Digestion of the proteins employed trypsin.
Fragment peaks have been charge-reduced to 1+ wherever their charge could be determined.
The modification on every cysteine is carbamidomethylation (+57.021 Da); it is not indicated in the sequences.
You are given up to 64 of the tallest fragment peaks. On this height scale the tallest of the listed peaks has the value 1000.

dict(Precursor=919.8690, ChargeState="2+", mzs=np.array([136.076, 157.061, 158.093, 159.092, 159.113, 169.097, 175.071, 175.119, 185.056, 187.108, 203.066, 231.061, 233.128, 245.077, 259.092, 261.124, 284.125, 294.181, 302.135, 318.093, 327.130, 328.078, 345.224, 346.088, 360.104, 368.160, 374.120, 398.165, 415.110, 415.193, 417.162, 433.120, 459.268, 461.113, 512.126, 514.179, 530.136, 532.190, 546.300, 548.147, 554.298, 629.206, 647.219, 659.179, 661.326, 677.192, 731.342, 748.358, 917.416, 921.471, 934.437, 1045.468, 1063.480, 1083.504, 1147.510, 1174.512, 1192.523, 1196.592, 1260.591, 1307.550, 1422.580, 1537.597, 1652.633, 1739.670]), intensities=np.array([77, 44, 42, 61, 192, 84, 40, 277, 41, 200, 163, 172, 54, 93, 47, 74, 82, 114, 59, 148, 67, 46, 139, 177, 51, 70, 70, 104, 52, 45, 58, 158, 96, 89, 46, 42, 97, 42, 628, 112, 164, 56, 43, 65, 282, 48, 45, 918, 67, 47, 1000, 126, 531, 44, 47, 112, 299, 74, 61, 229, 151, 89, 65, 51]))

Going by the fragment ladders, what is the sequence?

The 2+ precursor at m/z 919.8690 corresponds to a neutral mass of 1837.723 Da.

y ions: C-terminus first, starting mass water plus a proton (19.018):
y1 175.119: +156.101 = R
y3 345.224: +170.105 = a gap (could be A + V, or G + L/I, in either order)
y4 459.268: +114.044 = N
y5 546.300: +87.032 = S
y6 661.326: +115.026 = D
y7 748.358: +87.032 = S
y8 934.437: +186.079 = W
y9 1063.480: +129.043 = E
y10 1192.523: +129.043 = E
y11 1307.550: +115.027 = D
y12 1422.580: +115.030 = D
y13 1537.597: +115.017 = D
y14 1652.633: +115.036 = D
y15 1739.670: +87.037 = S
Taking the last y ion from MH+ leaves 99.06 = V

b ladder as read from the N-terminus, with a proton (1.007) as the base:
b2 187.108: +186.101 = a gap (could be S + V, in either order)
b3 302.135: +115.027 = D
b4 417.162: +115.027 = D
b5 532.190: +115.028 = D
b6 647.219: +115.029 = D

That gives VSDDDDEEWSDSN[gap 170.105]R; these steps do not settle the rest.

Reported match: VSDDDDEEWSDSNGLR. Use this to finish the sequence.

Gap 170.105 -> GL (170.106)
Its calculated mass is 1837.724 Da, and the precursor gives 1837.723.

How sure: 99%
Interpreted peaks: y1 = 175.12, y3 = 345.22, y4 = 459.27, y5 = 546.30, y6 = 661.33, y7 = 748.36, y8 = 934.44, y9 = 1063.48, y10 = 1192.52, y11 = 1307.55, y12 = 1422.58, y13 = 1537.60, y14 = 1652.63, y15 = 1739.67, b2 = 187.11, b3 = 302.14, b4 = 417.16, b5 = 532.19, b6 = 647.22, y1-NH3 = 158.09, y8-NH3 = 917.42, y9-H2O = 1045.47, y10-H2O = 1174.51, b2-H2O = 169.10, b3-H2O = 284.13, b5-H2O = 514.18, b6-H2O = 629.21, a2 = 159.11, int(SD-CO) = 175.07, int(SD-H2O) = 185.06, int(SD) = 203.07, int(DD) = 231.06, int(DE) = 245.08, int(EE) = 259.09, int(SDD) = 318.09, int(DDD) = 346.09, int(DDE) = 360.10, int(DEE) = 374.12, int(SDDD) = 433.12, int(DDDD) = 461.11, imm W = 159.09